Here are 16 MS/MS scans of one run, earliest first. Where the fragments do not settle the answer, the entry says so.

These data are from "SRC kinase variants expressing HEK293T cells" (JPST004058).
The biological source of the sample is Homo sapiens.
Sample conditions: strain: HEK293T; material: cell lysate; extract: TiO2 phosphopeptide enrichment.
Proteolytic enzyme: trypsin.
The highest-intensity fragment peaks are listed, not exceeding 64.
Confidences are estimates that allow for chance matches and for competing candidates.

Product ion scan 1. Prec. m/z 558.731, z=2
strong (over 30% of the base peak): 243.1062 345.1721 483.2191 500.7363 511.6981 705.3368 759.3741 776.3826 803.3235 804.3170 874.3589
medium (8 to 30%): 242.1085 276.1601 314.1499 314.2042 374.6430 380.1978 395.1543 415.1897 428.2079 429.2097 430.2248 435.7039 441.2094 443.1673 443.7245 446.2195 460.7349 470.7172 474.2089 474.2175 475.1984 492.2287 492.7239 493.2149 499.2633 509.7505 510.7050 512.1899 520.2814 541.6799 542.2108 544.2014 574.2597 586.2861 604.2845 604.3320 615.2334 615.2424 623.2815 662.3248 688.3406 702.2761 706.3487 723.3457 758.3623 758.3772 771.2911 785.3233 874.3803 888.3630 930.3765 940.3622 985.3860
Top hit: NQATSATS(+79.97)EK
Assignment confidence: 0.85
Close rivals: NQATSAT(+79.97)SEK 0.15
The doubt is over which residue is modified.
Elemental formula: C40H70N13O22P
Intensity explained: 38%
Protein match: Centrosomal protein of 170 kDa (CEP170, Q5SW79)
Protein positions: 481-490
Taxon: Homo sapiens
Identified fragments (top candidate):
276.1601 → y2
544.2014 → y4
615.2424 → y5
702.2761 → y6
803.3235 → y7
874.3589 → y8
243.1062 → b2
314.1499 → b3
415.1897 → b4
345.1721 → y3-H3PO4
446.2195 → y4-H3PO4
604.2845 → y6-H3PO4
705.3368 → y7-H3PO4
785.3233 → y7-H2O
776.3826 → y8-H3PO4
985.3860 → y9-NH3
509.7505 → precursor-H3PO4^2

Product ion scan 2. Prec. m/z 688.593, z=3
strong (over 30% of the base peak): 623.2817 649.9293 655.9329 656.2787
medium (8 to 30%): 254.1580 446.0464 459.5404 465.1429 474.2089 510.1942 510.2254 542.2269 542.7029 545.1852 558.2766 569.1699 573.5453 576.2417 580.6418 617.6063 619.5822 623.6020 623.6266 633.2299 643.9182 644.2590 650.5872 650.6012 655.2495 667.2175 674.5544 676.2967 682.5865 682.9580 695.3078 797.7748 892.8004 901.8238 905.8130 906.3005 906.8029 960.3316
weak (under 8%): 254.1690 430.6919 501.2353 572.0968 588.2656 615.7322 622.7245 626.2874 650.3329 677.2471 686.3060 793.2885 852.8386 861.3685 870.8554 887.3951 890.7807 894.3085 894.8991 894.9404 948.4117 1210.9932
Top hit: RPESSS(+79.97)S(+79.97)PESSSGHTEDK
Assignment confidence: 0.50
Close rivals: RPESS(+79.97)SS(+79.97)PESSSGHTEDK 0.30; RPES(+79.97)SSS(+79.97)PESSSGHTEDK 0.10; other 0.10
The doubt is over which residue is modified.
Protein match: Homeobox protein Hox-A11 (HOXA11, P31270)
Protein positions: 215-232
Taxon: Homo sapiens
Identified fragments (top candidate):
686.3060 → y6
430.6919 → y8^2
474.2089 → y9^2
797.7748 → y14^2
905.8130 → y16^2
254.1580 → b2
901.8238 → b16^2
626.2874 → b6-H3PO4
793.2885 → b7-H3PO4
510.1942 → b9-H3PO4^2
852.8386 → b16-H3PO4^2
892.8004 → b16-H2O^2
655.9329 → precursor-H3PO4^3
682.5865 → precursor-H2O^3

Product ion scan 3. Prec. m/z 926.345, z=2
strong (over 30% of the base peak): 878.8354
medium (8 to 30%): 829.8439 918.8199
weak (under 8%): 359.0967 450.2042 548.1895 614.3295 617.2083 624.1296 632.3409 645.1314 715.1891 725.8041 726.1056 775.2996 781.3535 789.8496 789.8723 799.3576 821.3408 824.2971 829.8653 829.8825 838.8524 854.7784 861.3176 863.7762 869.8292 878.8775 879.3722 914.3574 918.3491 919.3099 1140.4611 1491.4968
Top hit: HDKS(+79.97)S(+79.97)TEEEMEIEK
Assignment confidence: 0.55
Close rivals: other 0.45
Identified fragments:
548.1895 → b4
715.1891 → b5
450.2042 → b4-H3PO4
617.2083 → b5-H3PO4

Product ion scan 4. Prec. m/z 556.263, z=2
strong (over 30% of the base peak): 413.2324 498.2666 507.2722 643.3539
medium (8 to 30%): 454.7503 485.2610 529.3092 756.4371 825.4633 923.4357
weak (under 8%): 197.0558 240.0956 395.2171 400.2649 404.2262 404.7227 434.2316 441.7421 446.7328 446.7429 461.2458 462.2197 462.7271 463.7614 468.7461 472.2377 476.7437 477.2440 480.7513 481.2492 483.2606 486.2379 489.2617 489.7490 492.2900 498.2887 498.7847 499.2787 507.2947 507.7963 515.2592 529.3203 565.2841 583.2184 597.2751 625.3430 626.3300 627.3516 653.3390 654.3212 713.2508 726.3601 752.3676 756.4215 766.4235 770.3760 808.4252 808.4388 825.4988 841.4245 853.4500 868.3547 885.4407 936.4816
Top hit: STS(+79.97)LNERPK
Assignment confidence: 0.99
Close rivals: none
Elemental formula: C42H75N14O19P
Intensity explained: 49%
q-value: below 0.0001
Protein match: Tuberin (TSC2, P49815)
Protein positions: 937-945
Taxon: Homo sapiens
Identified fragments:
400.2649 → y3
529.3092 → y4
643.3539 → y5
756.4371 → y6
923.4357 → y7
462.2197 → y7^2
583.2184 → b5
868.3547 → b7
625.3430 → y5-H2O
626.3300 → y5-NH3
825.4633 → y7-H3PO4
413.2324 → y7-H3PO4^2
463.7614 → y8-H3PO4^2
770.3760 → b7-H3PO4
507.2722 → precursor-H3PO4^2

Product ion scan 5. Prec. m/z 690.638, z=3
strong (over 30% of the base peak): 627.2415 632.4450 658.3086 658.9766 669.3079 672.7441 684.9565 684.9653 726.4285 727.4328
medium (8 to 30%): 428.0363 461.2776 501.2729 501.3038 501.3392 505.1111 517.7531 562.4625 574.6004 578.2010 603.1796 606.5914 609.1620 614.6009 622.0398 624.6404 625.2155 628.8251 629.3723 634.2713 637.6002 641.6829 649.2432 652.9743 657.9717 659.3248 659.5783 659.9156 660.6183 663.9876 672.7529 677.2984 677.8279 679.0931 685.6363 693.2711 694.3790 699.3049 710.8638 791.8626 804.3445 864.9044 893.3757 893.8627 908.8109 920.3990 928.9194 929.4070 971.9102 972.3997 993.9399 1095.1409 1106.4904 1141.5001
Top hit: KGVTEC(+57.02)Y(+79.97)EC(+57.02)HPKPTQR
Assignment confidence: 0.60
Close rivals: other 0.40
Identified fragments:
501.2729 → y4
629.3723 → y5
726.4285 → y6
672.7441 → b10^2
657.9717 → precursor-H3PO4^3
684.9565 → precursor-NH3^3
658.3086 → precursor-H3PO4^3 M+1

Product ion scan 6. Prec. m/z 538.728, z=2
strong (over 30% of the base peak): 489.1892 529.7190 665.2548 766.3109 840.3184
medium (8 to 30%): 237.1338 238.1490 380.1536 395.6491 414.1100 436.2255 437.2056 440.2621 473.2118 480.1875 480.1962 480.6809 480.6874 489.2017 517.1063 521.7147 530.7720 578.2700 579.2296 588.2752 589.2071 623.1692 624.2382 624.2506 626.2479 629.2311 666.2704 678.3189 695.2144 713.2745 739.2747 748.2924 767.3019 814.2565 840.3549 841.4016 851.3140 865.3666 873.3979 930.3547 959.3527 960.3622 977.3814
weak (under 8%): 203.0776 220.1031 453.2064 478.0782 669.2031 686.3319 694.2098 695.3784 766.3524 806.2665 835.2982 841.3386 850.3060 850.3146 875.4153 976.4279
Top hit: VHTDYY(+79.97)AK
Assignment confidence: 0.70
Close rivals: VHTDY(+79.97)YAK 0.30
The doubt is over which residue is modified.
Protein match: RNA polymerase II subunit A C-terminal domain phosphatase (CTDP1, Q9Y5B0)
Protein positions: 600-607
Taxon: Homo sapiens
Identified fragments (top candidate):
624.2382 → y4
739.2747 → y5
840.3184 → y6
977.3814 → y7
489.1892 → y7^2
237.1338 → b2
453.2064 → b4
930.3547 → b7
959.3527 → y7-H2O
960.3622 → y7-NH3
480.1875 → y7-H2O^2
480.6809 → y7-NH3^2
529.7190 → precursor-H2O^2

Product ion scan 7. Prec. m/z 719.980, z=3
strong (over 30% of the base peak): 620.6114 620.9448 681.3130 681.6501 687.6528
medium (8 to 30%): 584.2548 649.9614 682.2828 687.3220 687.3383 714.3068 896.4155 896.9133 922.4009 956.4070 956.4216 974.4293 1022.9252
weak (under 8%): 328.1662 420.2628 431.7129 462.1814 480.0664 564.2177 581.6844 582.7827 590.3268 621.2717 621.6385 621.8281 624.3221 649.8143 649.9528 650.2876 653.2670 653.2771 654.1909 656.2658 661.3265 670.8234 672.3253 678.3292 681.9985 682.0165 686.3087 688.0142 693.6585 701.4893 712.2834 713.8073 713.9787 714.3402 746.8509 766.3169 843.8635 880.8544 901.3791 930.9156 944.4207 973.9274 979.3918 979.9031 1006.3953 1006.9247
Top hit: LS(+79.97)SGNEENKKEEDNDEIK
Assignment confidence: 0.30
Close rivals: LSS(+79.97)GNEENKKEEDNDEIK 0.30; other 0.40
The doubt is over which residue is modified.
Identified fragments (top candidate):
1022.9252 → y17^2
682.2828 → y17^3
584.2548 → b10^2
1006.3953 → b17^2
672.3253 → y11-H2O^2
930.9156 → y16-NH3^2
973.9274 → y17-H3PO4^2
687.3220 → precursor-H3PO4^3
713.9787 → precursor-H2O^3
714.3068 → precursor-NH3^3
687.6528 → precursor-H3PO4^3 M+1
974.4293 → y17-H3PO4^2 M+1

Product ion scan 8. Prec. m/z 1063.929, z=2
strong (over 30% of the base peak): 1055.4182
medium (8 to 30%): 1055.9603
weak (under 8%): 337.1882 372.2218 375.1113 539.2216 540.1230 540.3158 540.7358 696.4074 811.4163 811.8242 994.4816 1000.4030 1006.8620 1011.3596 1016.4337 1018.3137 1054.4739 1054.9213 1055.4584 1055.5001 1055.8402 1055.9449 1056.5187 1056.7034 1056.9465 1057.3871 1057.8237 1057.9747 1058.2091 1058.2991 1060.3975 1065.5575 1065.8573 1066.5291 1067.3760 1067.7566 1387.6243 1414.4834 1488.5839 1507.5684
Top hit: QGSEHTY(+79.97)ESC(+57.02)GDGVPAPQK
Assignment confidence: 0.50
Close rivals: QGSEHTYES(+79.97)C(+57.02)GDGVPAPQK 0.25; QGSEHT(+79.97)YESC(+57.02)GDGVPAPQK 0.15
The doubt is over which residue is modified.
Protein match: Ubiquitin carboxyl-terminal hydrolase 36 (USP36, Q9P275)
Protein positions: 84-102
Taxon: Homo sapiens
Identified fragments (top candidate):
372.2218 → y3
540.3158 → y5
696.4074 → y7
811.4163 → y8
539.2216 → b5
1054.9213 → precursor-H2O^2
1055.4182 → precursor-NH3^2

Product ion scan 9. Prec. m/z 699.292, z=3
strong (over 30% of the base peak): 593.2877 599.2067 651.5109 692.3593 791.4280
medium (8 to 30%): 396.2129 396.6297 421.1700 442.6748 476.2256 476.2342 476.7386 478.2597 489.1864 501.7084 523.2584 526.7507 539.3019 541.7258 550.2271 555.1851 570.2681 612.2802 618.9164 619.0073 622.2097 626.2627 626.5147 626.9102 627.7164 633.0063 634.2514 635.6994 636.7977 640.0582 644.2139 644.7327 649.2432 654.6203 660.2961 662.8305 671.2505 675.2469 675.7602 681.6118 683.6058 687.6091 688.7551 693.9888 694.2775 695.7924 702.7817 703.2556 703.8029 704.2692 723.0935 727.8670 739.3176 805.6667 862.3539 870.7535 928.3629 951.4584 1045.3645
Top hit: KEDDSS(+79.97)QSSTC(+57.02)VVDTTTR
Assignment confidence: 0.25
Close rivals: KEDDS(+79.97)SQSSTC(+57.02)VVDTTTR 0.25; KEDDSSQS(+79.97)STC(+57.02)VVDTTTR 0.25; KEDDSSQSS(+79.97)TC(+57.02)VVDTTTR 0.15; other 0.10
The doubt is over which residue is modified.
Protein match: Transmembrane protein 201 (TMEM201, Q5SNT2)
Protein positions: 607-624
Taxon: Homo sapiens
Identified fragments (top candidate):
478.2597 → y4
593.2877 → y5
692.3593 → y6
791.4280 → y7
396.2129 → y7^2
951.4584 → y8
476.2342 → y8^2
526.7507 → y9^2
570.2681 → y10^2
862.3539 → y15^2
644.2139 → b11-H2O^2
476.7386 → y8^2 M+1

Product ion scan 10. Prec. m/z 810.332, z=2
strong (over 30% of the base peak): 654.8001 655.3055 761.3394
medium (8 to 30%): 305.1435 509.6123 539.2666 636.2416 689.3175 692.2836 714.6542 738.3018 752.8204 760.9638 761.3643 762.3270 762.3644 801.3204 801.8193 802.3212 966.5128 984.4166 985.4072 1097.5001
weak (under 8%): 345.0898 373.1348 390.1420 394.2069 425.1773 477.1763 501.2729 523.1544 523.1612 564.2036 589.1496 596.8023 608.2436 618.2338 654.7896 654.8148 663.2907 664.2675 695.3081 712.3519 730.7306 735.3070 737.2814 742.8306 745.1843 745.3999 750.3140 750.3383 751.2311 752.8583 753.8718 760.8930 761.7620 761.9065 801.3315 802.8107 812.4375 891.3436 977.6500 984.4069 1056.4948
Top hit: SGS(+79.97)PNLPHSVSSY(+79.97)K
Assignment confidence: 0.98
Close rivals: none
Elemental formula: C63H100N18O28P2
Intensity explained: 53%
Protein match: RNA-binding protein 20 (RBM20, Q5T481)
Protein positions: 740-753
Taxon: Homo sapiens
Identified fragments:
390.1420 → y2
477.1763 → y3
564.2036 → y4
750.3140 → y6
984.4166 → y8
1097.5001 → y9
654.8001 → y11^2
738.3018 → y12^2
523.1544 → b5
636.2416 → b6
737.2814 → b13^2
689.3175 → y12-H3PO4^2
425.1773 → b5-H3PO4
618.2338 → b6-H2O
608.2436 → a6
761.3394 → precursor-H3PO4^2
801.3204 → precursor-H2O^2
801.8193 → precursor-NH3^2
655.3055 → y11^2 M+1
802.3212 → precursor-NH3^2 M+1

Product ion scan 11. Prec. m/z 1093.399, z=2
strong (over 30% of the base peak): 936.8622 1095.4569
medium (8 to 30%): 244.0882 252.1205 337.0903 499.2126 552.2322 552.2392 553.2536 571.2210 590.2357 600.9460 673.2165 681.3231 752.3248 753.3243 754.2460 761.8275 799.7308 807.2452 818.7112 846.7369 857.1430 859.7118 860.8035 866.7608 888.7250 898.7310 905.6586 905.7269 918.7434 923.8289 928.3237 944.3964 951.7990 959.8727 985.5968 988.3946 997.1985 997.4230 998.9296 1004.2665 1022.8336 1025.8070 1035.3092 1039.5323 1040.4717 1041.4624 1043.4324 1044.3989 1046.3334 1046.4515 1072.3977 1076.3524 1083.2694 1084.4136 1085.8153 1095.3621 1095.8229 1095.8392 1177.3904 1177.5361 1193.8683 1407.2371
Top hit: ENSVC(+57.02)S(+79.97)DTSESSAAEFDDR
Assignment confidence: 0.35
Close rivals: ENS(+79.97)VC(+57.02)SDTSESSAAEFDDR 0.25; ENSVC(+57.02)SDTS(+79.97)ESSAAEFDDR 0.15; ENSVC(+57.02)SDT(+79.97)SESSAAEFDDR 0.15
The doubt is over which residue is modified.
Protein match: Unconventional prefoldin RPB5 interactor 1 (URI1, O94763)
Protein positions: 416-434
Taxon: Homo sapiens
Identified fragments (top candidate):
552.2392 → y4
752.3248 → y6
997.4230 → y9
499.2126 → y9^2
928.3237 → y16^2
244.0882 → b2
1044.3989 → precursor-H3PO4^2

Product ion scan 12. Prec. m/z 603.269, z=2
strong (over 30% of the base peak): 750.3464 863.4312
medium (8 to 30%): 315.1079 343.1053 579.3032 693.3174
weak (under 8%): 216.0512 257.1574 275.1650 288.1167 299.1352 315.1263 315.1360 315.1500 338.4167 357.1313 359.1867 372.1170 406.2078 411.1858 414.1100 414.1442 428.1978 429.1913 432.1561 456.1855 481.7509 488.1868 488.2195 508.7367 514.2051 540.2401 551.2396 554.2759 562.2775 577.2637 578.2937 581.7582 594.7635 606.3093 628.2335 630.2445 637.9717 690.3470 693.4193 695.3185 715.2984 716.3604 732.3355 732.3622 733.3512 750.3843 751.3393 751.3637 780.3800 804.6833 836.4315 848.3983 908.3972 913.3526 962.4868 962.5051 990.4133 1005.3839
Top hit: Y(+79.97)VLGDTAMQK
Assignment confidence: 0.99
Close rivals: none
Elemental formula: C49H81N12O19PS
Intensity explained: 58%
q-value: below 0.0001
Protein match: Ubiquitin-like modifier-activating enzyme 6 (UBA6, A0AVT1)
Protein positions: 49-58
Taxon: Homo sapiens
Identified fragments:
406.2078 → y3
578.2937 → y5
693.3174 → y6
750.3464 → y7
863.4312 → y8
962.5051 → y9
481.7509 → y9^2
343.1053 → b2
456.1855 → b3
628.2335 → b5
257.1574 → y2-H2O
732.3355 → y7-H2O
913.3526 → b8-H2O
315.1079 → a2
428.1978 → a3
554.2759 → precursor-H3PO4^2
594.7635 → precursor-NH3^2
288.1167 → DTA internal

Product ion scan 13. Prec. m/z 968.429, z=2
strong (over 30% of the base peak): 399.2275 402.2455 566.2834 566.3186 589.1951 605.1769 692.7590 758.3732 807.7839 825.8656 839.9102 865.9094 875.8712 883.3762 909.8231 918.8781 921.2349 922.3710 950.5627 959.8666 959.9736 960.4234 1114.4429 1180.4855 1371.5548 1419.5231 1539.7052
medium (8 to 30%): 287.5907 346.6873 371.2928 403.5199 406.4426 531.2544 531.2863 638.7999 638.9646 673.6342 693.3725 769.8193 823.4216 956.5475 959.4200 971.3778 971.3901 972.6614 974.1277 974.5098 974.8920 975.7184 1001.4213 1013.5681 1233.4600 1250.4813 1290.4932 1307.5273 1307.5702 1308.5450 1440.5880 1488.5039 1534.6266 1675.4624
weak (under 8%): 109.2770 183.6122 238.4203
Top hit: VADLTEQY(+79.97)NEQYGAVR
Assignment confidence: 0.90
Close rivals: VADLT(+79.97)EQYNEQYGAVR 0.05
The doubt is over which residue is modified.
Elemental formula: C80H123N22O32P
Intensity explained: 27%
Protein match: RNA-binding protein 4 (RBM4, Q9BWF3)
Protein positions: 183-198
Taxon: Homo sapiens
Identified fragments (top candidate):
402.2455 → y4
693.3725 → y6
1307.5273 → y10
825.8656 → y13^2
883.3762 → y14^2
918.8781 → y15^2
399.2275 → b4
1114.4429 → b9
1371.5548 → b11
1534.6266 → b12
1290.4932 → y10-NH3
959.4200 → precursor-H2O^2

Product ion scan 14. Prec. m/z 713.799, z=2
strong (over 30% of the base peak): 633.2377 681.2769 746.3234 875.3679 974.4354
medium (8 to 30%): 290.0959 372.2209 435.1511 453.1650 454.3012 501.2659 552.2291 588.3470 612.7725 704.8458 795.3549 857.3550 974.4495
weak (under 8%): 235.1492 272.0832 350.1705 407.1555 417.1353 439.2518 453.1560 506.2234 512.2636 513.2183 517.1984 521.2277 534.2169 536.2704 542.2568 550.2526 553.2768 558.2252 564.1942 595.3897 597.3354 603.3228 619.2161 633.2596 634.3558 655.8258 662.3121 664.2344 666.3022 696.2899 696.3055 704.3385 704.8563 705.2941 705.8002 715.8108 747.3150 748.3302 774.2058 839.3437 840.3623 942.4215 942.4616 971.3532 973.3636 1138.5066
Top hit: SDSYVELSQY(+79.97)R
Assignment confidence: 0.99
Close rivals: none
Elemental formula: C58H88N15O25P
Intensity explained: 58%
Protein match: Nuclear cap-binding protein subunit 2 (NCBP2, P52298)
Protein positions: 11-21
Taxon: Homo sapiens
Identified fragments:
633.2377 → y4
746.3234 → y5
875.3679 → y6
974.4354 → y7
612.7725 → y9^2
290.0959 → b3
453.1650 → b4
552.2291 → b5
681.2769 → b6
857.3550 → y6-H2O
272.0832 → b3-H2O
435.1511 → b4-H2O
534.2169 → b5-H2O
705.2941 → precursor-NH3^2
350.1705 → SYV internal
705.8002 → precursor-NH3^2 M+1

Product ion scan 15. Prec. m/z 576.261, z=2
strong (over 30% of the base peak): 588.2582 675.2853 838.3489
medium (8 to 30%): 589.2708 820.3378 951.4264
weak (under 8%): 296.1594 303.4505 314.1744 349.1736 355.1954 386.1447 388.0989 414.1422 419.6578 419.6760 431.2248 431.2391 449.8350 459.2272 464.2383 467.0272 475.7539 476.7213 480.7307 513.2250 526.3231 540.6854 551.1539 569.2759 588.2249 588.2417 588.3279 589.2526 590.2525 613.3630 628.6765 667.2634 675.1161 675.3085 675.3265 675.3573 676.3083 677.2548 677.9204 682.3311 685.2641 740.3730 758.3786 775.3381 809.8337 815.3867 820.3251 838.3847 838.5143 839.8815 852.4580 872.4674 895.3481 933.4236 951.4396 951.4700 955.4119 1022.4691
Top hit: EAIYSGY(+79.97)IR
Assignment confidence: 0.99
Close rivals: none
Elemental formula: C49H75N12O18P
Intensity explained: 58%
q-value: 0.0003
Protein match: Structural maintenance of chromosomes flexible hinge domain-containing protein 1 (SMCHD1, A6NHR9)
Protein positions: 280-288
Taxon: Homo sapiens
Identified fragments:
588.2582 → y4
675.2853 → y5
838.3489 → y6
419.6760 → y6^2
951.4396 → y7
1022.4691 → y8
314.1744 → b3
513.2250 → y3-H2O
820.3378 → y6-H2O
933.4236 → y7-H2O
296.1594 → b3-H2O
459.2272 → b4-H2O
414.1422 → GY(+79.97)I internal
551.1539 → YSGY(+79.97) internal

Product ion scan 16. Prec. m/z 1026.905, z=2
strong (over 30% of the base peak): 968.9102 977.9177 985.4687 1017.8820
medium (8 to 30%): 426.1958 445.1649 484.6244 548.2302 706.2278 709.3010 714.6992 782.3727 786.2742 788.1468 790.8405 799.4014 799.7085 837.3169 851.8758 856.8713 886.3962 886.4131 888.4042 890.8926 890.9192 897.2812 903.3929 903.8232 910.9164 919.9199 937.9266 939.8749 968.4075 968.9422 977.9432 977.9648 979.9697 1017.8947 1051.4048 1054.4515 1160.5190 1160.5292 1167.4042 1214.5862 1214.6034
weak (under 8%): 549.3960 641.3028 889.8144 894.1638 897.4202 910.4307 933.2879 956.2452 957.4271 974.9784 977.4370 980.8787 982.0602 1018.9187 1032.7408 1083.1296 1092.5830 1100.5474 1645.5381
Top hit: SSSMS(+79.97)S(+79.97)IDLVSASDDVHR
Assignment confidence: 0.10
Close rivals: SSS(+79.97)MSS(+79.97)IDLVSASDDVHR 0.10; S(+79.97)SSMSS(+79.97)IDLVSASDDVHR 0.10; SSS(+79.97)MS(+79.97)SIDLVSASDDVHR 0.10; other 0.60
The doubt is over which residue is modified.
Identified fragments (top candidate):
641.3028 → y5
886.3962 → y8
985.4687 → y9
939.8749 → y16^2
1167.4042 → b10
890.8926 → y16-H3PO4^2
977.9177 → precursor-H3PO4^2
1017.8947 → precursor-H2O^2